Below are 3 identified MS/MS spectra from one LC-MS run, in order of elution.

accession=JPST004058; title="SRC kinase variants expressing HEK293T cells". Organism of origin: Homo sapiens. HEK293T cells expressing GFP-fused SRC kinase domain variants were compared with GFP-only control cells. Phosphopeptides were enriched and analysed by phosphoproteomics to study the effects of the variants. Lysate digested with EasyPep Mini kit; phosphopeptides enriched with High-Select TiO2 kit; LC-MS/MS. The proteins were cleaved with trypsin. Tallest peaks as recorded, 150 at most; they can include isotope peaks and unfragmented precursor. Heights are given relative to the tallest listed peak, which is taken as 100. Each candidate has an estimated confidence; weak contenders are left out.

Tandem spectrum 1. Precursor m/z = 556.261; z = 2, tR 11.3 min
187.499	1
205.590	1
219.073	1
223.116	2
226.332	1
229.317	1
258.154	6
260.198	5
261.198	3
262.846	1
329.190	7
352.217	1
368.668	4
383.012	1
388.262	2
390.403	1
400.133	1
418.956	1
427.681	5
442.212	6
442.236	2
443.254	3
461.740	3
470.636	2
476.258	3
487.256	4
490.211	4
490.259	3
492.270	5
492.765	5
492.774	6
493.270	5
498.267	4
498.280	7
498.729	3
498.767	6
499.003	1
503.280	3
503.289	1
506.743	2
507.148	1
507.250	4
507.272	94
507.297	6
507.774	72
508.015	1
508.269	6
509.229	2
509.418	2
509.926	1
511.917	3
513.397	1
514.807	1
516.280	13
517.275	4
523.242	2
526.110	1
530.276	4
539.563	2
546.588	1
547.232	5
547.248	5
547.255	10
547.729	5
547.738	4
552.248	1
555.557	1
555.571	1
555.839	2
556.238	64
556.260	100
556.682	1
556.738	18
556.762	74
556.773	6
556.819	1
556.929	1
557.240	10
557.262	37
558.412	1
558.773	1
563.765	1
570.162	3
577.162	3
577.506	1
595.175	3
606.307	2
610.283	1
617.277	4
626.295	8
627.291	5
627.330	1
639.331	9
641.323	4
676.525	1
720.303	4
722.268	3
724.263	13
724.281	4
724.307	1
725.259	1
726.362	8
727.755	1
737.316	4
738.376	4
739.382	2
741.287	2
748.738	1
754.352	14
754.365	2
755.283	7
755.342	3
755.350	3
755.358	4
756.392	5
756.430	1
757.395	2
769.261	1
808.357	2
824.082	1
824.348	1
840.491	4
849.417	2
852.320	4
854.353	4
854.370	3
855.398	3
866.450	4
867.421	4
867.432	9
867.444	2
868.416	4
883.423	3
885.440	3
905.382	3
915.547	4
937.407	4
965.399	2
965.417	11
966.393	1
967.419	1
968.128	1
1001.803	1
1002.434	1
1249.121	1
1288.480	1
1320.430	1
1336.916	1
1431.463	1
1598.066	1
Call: TRPSS[Phospho]DQLK - 85%; else TRPS[Phospho]SDQLK - 15%
The site of the modification is ambiguous.
PTMs: phosphorylation on S5 | Organism: Homo sapiens
Peak labels, assuming the first: b(2) 258.154, y(2) 260.198, y(3) 388.262, y(7)²⁺ 427.681, b(4) 442.236, y(4) 503.280, p-H3PO4²⁺ 507.272, p-H3PO4²⁺ 13C 507.774, p-H2O²⁺ 547.255, p²⁺ 556.260, p²⁺ 13C 556.762, int PSS[Phospho]DQ 595.175, b(6)-H3PO4 626.295, b(6) 724.263, b(7)-H3PO4 754.352, y(7)-H3PO4 756.392, y(7)-H3PO4 13C 757.395, b(7) 852.320, y(7) 854.370, b(8)-H3PO4 867.432, a(8) 937.407, b(8) 965.417

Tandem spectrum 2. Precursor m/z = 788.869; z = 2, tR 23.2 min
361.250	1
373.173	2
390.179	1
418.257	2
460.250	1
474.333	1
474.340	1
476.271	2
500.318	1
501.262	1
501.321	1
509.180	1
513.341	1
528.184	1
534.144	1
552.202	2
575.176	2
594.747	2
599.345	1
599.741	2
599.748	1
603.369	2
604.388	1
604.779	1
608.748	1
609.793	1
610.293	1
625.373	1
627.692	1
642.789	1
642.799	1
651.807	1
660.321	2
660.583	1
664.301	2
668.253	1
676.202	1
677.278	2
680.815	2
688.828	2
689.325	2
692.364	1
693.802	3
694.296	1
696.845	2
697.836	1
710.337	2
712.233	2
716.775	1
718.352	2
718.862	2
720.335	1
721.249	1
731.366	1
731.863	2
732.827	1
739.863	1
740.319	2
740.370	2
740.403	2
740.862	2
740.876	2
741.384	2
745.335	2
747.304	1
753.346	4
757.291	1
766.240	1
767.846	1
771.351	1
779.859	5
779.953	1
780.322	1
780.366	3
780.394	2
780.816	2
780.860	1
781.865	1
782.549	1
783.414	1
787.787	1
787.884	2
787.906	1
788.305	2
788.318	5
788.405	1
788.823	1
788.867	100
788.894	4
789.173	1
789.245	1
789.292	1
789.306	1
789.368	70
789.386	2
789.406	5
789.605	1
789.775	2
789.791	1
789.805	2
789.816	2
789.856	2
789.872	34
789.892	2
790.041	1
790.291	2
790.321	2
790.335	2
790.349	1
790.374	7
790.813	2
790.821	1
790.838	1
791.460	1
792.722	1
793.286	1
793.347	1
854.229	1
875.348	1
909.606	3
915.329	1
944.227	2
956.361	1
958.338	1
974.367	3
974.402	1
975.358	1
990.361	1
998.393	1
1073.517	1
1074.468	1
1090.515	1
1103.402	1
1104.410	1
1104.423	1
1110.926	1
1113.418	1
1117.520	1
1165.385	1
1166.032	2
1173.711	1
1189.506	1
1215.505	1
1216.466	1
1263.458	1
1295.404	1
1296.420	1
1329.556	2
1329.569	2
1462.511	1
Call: AEGTTY[Phospho]RDELLTK - 99%
PTMs: phosphorylation on Y6 | Organism: Homo sapiens
Peak labels: y(3) 361.250, y(4) 474.333, b(9)²⁺ 552.202, b(10)-H2O²⁺ 599.741, y(5) 603.369, b(10)²⁺ 608.748, y(9)²⁺ 609.793, y(9)²⁺ 13C 610.293, y(10)-NH3²⁺ 651.807, y(10)²⁺ 660.321, y(11)²⁺ 688.828, y(11)²⁺ 13C 689.325, y(12)²⁺ 753.346, p-H2O²⁺ 779.859, p-H2O²⁺ 13C 780.366, p²⁺ 788.867, b(8)-H2O 956.361, b(8) 974.367, b(9) 1103.402, b(9) 13C 1104.410, y(8) 1117.520, b(10) 1216.466, b(11) 1329.569

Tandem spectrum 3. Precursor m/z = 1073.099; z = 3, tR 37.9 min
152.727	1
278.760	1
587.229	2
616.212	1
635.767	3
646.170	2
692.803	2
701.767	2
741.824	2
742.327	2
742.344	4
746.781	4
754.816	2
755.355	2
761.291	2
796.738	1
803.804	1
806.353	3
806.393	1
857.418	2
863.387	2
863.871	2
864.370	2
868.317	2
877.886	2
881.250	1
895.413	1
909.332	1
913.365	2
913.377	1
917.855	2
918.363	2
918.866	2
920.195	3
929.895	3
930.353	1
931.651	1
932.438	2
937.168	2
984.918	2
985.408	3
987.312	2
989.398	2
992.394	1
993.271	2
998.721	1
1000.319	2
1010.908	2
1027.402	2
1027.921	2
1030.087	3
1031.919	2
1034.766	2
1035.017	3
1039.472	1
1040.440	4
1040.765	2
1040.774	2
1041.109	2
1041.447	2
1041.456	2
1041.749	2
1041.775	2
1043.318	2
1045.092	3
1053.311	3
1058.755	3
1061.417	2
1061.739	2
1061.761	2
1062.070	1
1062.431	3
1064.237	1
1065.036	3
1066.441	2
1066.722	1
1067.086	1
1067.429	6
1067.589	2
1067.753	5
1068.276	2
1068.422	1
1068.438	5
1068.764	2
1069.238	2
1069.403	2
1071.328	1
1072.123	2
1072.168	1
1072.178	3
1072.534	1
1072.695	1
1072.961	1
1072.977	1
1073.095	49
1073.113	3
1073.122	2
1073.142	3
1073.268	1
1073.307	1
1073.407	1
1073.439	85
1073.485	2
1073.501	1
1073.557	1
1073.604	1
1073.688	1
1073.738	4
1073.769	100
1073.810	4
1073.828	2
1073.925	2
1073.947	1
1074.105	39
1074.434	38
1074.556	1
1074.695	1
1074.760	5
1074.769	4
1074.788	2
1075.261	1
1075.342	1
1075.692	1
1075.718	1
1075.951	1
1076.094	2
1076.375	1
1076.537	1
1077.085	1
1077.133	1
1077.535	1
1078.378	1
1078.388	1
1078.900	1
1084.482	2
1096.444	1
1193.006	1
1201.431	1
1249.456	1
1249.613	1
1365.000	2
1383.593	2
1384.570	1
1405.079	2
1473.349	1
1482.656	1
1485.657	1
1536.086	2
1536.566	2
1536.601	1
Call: EGHSLEMENENLVENGADSDEDDNS[Phospho]FLK - 85%
PTMs: phosphorylation on S25 | Organism: Homo sapiens
Peak labels: b(11)²⁺ 635.767, b(13)²⁺ 741.824, b(13)²⁺ 13C 742.327, y(13)²⁺ 746.781, y(14)-H3PO4²⁺ 754.816, y(14)²⁺ 803.804, b(14)²⁺ 806.353, b(15)²⁺ 863.387, y(15)²⁺ 868.317, y(16)-NH3²⁺ 909.332, b(8) 913.377, y(16)²⁺ 917.855, y(7) 918.363, b(18)²⁺ 984.918, b(9) 1027.402, y(27)³⁺ 1030.087, p-H3PO4³⁺ 1040.440, p-H3PO4³⁺ 13C 1040.774, p-H3PO4³⁺ 13C2 1041.109, p-H3PO4³⁺ 13C3 1041.447, p-H2O³⁺ 1067.086, p-NH3³⁺ 1067.429, p³⁺ 1073.095, y(10) 1249.456, b(12) 1383.593, b(13) 1482.656, b(27)²⁺ 1536.086, b(27)²⁺ 13C 1536.601